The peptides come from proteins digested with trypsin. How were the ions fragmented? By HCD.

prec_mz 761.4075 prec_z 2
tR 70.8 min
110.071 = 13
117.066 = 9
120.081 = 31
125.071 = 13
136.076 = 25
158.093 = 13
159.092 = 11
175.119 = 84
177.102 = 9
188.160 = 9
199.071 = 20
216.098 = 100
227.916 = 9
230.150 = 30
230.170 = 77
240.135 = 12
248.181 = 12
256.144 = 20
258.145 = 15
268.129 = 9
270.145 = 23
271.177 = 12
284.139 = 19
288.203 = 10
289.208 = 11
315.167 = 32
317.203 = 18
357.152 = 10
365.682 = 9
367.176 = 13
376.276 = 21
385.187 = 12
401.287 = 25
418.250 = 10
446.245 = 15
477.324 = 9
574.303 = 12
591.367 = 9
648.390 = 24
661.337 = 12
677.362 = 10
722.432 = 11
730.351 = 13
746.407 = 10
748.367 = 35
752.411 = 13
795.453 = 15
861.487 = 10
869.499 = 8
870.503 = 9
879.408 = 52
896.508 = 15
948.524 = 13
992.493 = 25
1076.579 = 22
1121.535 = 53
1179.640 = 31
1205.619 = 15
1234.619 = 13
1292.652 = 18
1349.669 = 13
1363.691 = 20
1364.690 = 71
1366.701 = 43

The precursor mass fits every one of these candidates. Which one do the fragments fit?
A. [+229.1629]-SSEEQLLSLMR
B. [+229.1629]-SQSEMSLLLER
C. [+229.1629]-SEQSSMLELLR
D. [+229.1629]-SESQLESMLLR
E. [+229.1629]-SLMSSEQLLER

Option C, [+229.1629]-SEQSSMLELLR. Matched b and y ions stand at 3 for A, 7 for B, 16 for C, 11 for D and 4 for E.

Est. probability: 99%
Annotated peaks: 175.119 y1, 288.203 y2, 401.287 y3, 861.487 y7, 948.524 y8, 1076.579 y9, 1205.619 y10, 317.203 b1, 446.245 b2, 574.303 b3, 661.337 b4, 748.367 b5, 879.408 b6, 992.493 b7, 1121.535 b8, 1234.619 b9, 158.093 y1-17, 271.177 y2-17, 730.351 b5-18, 289.208 a1, 418.250 a2, 752.411 parent-18^2+, 230.170 whole tag